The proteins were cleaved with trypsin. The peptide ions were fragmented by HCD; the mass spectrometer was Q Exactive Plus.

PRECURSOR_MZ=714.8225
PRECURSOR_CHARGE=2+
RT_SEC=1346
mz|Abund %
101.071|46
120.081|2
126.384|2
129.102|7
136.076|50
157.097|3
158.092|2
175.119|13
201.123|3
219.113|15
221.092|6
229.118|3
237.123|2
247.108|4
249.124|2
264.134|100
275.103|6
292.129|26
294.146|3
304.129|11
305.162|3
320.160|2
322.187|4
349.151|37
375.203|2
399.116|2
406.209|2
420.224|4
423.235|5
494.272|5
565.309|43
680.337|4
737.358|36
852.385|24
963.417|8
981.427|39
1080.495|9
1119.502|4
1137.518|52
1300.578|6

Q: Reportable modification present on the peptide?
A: Yes, carbamidomethylation on the N-terminus.

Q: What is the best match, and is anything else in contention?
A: (cam)-AYGVEDGDAATFR
Reliability: 0.85
Lower-ranked matches: something else - 0.15

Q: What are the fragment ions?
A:
175.119 y1 +R
322.187 y2 +F
423.235 y3 +T
494.272 y4 +A
565.309 y5 +A
680.337 y6 +D
737.358 y7 +G
852.385 y8 +D
981.427 y9 +E
1080.495 y10 +V
1137.518 y11 +G
1300.578 y12 +Y
292.129 b2 +(cam)-AY
349.151 b3 +G
158.092 y1-NH3
305.162 y2-NH3
406.209 y3-NH3
963.417 y9-H2O
1119.502 y11-H2O
101.071 a1
264.134 a2
129.102 internal GV-CO
157.097 internal GV
201.123 internal VE-CO
221.092 internal YG
229.118 internal VE
249.124 internal TF
320.160 internal YGV
120.081 imm. F
136.076 imm. Y